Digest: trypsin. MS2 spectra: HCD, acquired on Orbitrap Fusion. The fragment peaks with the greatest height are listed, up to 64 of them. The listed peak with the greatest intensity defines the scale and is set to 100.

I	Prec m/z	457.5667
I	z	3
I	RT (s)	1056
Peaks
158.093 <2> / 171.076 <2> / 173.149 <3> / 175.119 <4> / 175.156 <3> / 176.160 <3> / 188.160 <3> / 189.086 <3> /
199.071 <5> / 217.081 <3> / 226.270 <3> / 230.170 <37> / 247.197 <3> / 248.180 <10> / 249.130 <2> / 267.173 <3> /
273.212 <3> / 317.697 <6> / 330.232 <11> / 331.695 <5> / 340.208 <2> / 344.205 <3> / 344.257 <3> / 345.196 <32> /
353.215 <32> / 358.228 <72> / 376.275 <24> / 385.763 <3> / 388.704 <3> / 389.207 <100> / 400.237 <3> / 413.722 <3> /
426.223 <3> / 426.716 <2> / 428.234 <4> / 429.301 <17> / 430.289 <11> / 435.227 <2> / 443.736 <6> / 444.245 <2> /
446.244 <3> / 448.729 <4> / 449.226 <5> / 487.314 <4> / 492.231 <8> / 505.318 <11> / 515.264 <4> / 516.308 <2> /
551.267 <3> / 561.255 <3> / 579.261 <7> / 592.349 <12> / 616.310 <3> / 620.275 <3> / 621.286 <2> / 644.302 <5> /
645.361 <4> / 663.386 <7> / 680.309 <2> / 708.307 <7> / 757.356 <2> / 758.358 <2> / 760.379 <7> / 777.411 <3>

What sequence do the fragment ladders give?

Precursor neutral mass is 1369.678 Da (m/z 457.5667, charge state 3+).

Beginning at water plus a proton (19.018), read the y ions from the C-terminus:
y1 376.275: +357.257 = K(+229.16)
y2 505.318: +129.043 = E
y3 592.349: +87.031 = S
y4 663.386: +71.037 = A
The gap from the last y ion to the whole peptide (MH+) is 707.30, which corresponds to an unresolved gap

b ions in order from the N-terminus, measured from a proton (1.007):
b1 345.196: +344.189 = D with the terminal +229.16
b2 492.231: +147.035 = M(+15.99)
b3 579.261: +87.030 = S
b4 708.307: +129.046 = E

matched_peptide = [TMT6plex]-DM[Oxidation]SEASEK[TMT6plex]; calculated_mass = 1369.680 Da.

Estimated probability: 99%
Matched peaks: tag ion 230.170 | b1 345.196 | y1 376.275 | b2-CH4SO 428.234 | b2 492.231 | y2 505.318 | b3-CH4SO 515.264 | a3 551.267 | b3-H2O 561.255 | b3 579.261 | y3 592.349 | y4 663.386 | a4 680.309 | b4 708.307